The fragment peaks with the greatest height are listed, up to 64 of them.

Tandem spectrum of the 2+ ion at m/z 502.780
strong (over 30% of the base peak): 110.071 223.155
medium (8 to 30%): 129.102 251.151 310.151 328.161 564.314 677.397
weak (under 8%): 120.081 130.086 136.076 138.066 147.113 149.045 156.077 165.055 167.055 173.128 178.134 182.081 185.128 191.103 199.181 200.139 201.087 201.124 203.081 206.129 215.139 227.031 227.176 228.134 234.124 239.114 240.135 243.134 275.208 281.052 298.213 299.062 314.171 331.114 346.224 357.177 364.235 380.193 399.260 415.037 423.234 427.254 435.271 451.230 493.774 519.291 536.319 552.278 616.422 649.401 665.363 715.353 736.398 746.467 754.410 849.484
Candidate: HLIAEIHTA - 99%
PTMs: none | Formula: C45H73N13O13 | Calculated mass: 1003.5451 Da | Bond coverage: 6 of 8 | Protein's organism: Homo sapiens | Observed mass: 1003.545 Da | Stretches of unproven order: H1-L2, T8-A9
Peak labels:
H immonium	110.071
IA internal	185.128
y2+	191.103
LI-CO internal	199.181
AE internal	201.087
EI-CO internal	215.139
a2+	223.155
LI internal	227.176
HT internal	239.114
EI internal	243.134
b2+	251.151
LIA internal	298.213
y3-H2O+	310.151
IAE internal	314.171
y3+	328.161
b3-H2O+	346.224
b3+	364.235
EIH internal	380.193
y4-H2O+	423.234
LIAE internal	427.254
b4+	435.271
AEIH internal	451.230
precursor-H2O++	493.774
a5+	536.319
y5-H2O+	552.278
b5+	564.314
a6+	649.401
b6+	677.397
y7-H2O+	736.398
y7+	754.410
y8-H2O+	849.484

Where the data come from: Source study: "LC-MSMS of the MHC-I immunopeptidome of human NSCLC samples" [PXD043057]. The material is from Homo sapiens. Sample conditions: material: lung tumor tissue; clinical group: non-small cell lung carcinoma; extract: MHC class I immunoprecipitation (W6/32), eluted peptides. The peptides under study were measured in the absence of a protease digestion step. The data come from orbitrap.